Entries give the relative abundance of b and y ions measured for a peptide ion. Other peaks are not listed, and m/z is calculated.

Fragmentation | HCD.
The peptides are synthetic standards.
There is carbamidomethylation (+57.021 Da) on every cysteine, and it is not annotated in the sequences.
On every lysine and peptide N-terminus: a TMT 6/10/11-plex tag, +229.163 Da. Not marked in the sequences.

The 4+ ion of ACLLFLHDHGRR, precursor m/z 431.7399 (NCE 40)
130.09 ... 10 = y3^3
175.12 ... 460 = y1
259.80 ... 20 = y6^3
263.15 ... 210 = y4^2
301.21 ... 370 = b1
320.67 ... 20 = y5^2
331.22 ... 40 = y2
388.24 ... 50 = y3
389.20 ... 100 = y6^2
445.74 ... 70 = y7^2
446.24 ... 20 = b9^3
461.24 ... 999 = b2
519.27 ... 60 = y8^2
525.30 ... 160 = y4
574.32 ... 340 = b3
575.82 ... 10 = y9^2
640.33 ... 30 = y5
687.41 ... 100 = b4
777.39 ... 10 = y6
834.47 ... 20 = b5

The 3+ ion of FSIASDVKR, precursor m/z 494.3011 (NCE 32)
175.12 ... 310 = y1
266.69 ... 10 = y2^2
316.23 ... 999 = y3^2
373.74 ... 40 = y4^2
377.24 ... 60 = b1
417.26 ... 30 = y5^2
452.77 ... 40 = y6^2
464.27 ... 150 = b2
509.32 ... 50 = y7^2
552.83 ... 180 = y8^2
577.35 ... 230 = b3
631.45 ... 30 = y3
648.39 ... 180 = b4
653.89 ... 380 = b8^2
735.42 ... 50 = b5
833.50 ... 50 = y5
850.45 ... 759 = b6
904.54 ... 70 = y6
949.52 ... 40 = b7
1017.63 ... 20 = y7
1104.66 ... 40 = y8

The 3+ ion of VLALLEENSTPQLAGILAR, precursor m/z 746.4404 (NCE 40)
175.12 ... 290 = y1
246.16 ... 70 = y2
329.24 ... 250 = b1
359.24 ... 130 = y3
442.32 ... 320 = b2
472.32 ... 30 = y4
513.36 ... 659 = b3
529.35 ... 180 = y5
600.38 ... 250 = y6
626.44 ... 999 = b4
713.47 ... 270 = y7
739.53 ... 480 = b5
841.53 ... 120 = y8
868.57 ... 290 = b6
938.58 ... 769 = y9
997.61 ... 140 = b7
1039.63 ... 60 = y10
1111.66 ... 50 = b8
1126.66 ... 90 = y11
1240.70 ... 50 = y12

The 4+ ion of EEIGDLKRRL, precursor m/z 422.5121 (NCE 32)
267.86 ... 230 = y4^3
288.20 ... 10 = y2
305.55 ... 999 = y5^3
343.90 ... 30 = y6^3
359.21 ... 120 = b1
362.90 ... 110 = y7^3
400.60 ... 320 = y8^3
443.61 ... 40 = y9^3
457.83 ... 30 = y5^2
467.28 ... 20 = b8^3
488.26 ... 340 = b2
515.34 ... 10 = y6^2
543.85 ... 40 = y7^2
601.34 ... 20 = b3
658.36 ... 10 = b4
664.91 ... 10 = y9^2
773.39 ... 130 = b5